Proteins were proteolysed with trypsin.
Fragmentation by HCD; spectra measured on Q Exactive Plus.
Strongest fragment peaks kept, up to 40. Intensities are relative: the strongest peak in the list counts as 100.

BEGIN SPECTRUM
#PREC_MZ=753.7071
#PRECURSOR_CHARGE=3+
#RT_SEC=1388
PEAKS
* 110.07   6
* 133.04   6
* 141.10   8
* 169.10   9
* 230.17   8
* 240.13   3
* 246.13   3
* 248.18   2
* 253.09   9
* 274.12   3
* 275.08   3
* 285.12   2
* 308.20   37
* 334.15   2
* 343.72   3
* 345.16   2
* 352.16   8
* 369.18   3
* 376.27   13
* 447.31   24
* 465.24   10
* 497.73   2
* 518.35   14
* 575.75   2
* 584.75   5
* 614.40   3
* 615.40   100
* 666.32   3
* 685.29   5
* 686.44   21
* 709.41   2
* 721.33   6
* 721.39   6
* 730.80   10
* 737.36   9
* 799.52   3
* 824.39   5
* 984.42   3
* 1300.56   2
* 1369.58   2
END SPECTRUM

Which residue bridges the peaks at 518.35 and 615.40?
The distance between the peaks is 97.05, which fits the residue mass of proline (P), 97.05.

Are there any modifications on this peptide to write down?
Yes, list carbamidomethylation on C9, carbamidomethylation on C13 and a TMT 6/10/11-plex tag on K19.

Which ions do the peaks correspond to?
- y1+, 376.27
- y2+, 447.31
- y3+, 518.35
- y4+, 615.40
- y4++, 308.20
- y5+, 686.44
- y5++, 343.72
- y6+, 799.52
- b2+, 253.09
- b3+, 352.16
- b4+, 465.24
- b6+, 666.32
- b7+, 737.36
- b7++, 369.18
- b8+, 824.39
- b9+, 984.42
- b12+, 1300.56
- b13++, 730.80
- b3-H2O+, 334.15
- b11-H2O++, 584.75
- internal AP-CO, 141.10
- internal AP, 169.10
- internal APA, 240.13
- internal C(+57.02)L-CO, 246.13
- internal C(+57.02)L, 274.12
- internal NC(+57.02), 275.08
- internal C(+57.02)LA, 345.16
- Imm-H, 110.07
- Imm-C(cam), 133.04
- tag ion, 230.17

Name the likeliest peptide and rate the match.
* HDVISNASC(+57.02)TTNC(+57.02)LAPAAK(+229.16) - 99%

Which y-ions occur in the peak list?
y1, y2, y3, y4, y5 and y6.

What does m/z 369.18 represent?
mz=369.18; ion=b7++; description=the first 7 residues (HDVISNA), charge 2+

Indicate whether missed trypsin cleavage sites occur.
No.

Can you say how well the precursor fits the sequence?
The m/z should be 753.7068 in theory, so the error is +0.4 ppm.